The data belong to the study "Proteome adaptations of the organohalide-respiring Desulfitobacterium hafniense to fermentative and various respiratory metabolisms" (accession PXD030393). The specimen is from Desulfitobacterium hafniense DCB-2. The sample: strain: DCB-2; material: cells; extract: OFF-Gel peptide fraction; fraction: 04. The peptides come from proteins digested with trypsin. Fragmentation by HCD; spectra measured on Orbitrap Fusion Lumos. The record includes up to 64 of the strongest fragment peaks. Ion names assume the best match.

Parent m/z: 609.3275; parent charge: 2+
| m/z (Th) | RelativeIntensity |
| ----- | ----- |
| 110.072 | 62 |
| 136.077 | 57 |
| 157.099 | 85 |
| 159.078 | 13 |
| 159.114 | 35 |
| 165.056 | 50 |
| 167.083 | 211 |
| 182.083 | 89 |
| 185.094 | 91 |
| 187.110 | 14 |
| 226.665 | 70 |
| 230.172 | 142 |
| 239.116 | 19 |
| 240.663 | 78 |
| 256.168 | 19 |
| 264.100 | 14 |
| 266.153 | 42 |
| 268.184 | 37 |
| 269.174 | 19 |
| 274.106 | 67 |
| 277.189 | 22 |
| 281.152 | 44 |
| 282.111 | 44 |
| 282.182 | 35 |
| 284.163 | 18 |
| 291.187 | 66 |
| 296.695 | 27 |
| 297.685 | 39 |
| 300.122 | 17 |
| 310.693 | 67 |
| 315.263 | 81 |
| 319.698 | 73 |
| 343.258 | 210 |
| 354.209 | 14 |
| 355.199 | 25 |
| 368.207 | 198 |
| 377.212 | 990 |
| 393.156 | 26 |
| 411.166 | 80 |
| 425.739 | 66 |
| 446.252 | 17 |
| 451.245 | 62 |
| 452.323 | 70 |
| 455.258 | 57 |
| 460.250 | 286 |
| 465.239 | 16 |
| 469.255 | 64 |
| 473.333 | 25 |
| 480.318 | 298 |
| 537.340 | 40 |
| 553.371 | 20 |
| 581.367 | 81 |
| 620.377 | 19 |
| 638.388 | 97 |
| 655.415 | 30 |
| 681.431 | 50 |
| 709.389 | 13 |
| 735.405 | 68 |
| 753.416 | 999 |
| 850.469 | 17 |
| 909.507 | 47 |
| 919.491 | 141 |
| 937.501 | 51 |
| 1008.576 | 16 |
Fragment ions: y1 at 182.083; y2 at 281.152; y4 at 465.239; b1 at 343.258; b2 at 480.318; b3 at 581.367; b4 at 638.388; b4^2 at 319.698; b5 at 753.416; b5^2 at 377.212; b6 at 850.469; b6^2 at 425.739; b7 at 937.501; b7^2 at 469.255; b4-H2O at 620.377; b4-H2O^2 at 310.693; b5-H2O at 735.405; b5-H2O^2 at 368.207; b7-H2O at 919.491; b7-H2O^2 at 460.250; a1 at 315.263; a2 at 452.323; a3 at 553.371; a7 at 909.507; int PS-CO at 157.099; int TG at 159.078; int SV-CO at 159.114; int PS-H2O at 167.083; int PS at 185.094; int SV at 187.110; int HT at 239.116; int PSV-H2O at 266.153; int TGD at 274.106; int DPS-H2O at 282.111; int PSV at 284.163; int DPS at 300.122; int HTGD at 411.166; H immonium at 110.072; Y immonium at 136.077; cleaved tag at 230.172
Top candidate: [TMT6plex]-LHTGDPSVY - 0.99
Monoisotopic mass: 1216.6291 Da
Intensity explained: 86%
Bonds covered: 8 of 8
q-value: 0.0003
Order taken from the database: none